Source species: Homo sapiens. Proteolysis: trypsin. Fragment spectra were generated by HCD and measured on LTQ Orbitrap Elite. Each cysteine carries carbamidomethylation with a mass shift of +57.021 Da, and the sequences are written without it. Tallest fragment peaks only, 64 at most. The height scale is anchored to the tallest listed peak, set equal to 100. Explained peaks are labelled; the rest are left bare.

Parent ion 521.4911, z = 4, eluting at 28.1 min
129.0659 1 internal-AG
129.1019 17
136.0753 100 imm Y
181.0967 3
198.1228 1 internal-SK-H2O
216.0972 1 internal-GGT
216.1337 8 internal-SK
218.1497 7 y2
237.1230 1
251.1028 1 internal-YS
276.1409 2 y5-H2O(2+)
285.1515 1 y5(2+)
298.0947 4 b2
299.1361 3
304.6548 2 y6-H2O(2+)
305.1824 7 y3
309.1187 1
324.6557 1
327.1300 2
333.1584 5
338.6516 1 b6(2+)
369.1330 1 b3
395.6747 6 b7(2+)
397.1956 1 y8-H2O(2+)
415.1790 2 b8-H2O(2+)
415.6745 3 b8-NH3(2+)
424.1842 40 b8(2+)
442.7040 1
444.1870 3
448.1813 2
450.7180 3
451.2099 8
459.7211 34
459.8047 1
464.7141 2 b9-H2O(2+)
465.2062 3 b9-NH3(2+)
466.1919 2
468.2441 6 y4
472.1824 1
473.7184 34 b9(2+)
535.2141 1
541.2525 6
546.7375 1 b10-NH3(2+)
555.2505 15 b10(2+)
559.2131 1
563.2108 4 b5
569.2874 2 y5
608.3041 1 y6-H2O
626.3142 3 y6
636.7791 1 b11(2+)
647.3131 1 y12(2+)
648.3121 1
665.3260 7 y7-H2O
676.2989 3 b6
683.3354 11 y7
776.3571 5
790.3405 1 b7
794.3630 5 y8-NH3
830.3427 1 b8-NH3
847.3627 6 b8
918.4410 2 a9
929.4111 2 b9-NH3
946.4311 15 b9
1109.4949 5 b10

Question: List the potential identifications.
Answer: {"CHAGHLNGVYYQGGTYSKA": "99%"}

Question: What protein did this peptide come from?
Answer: Fibrinogen gamma chain (FGG, P02679), residues 365 to 383.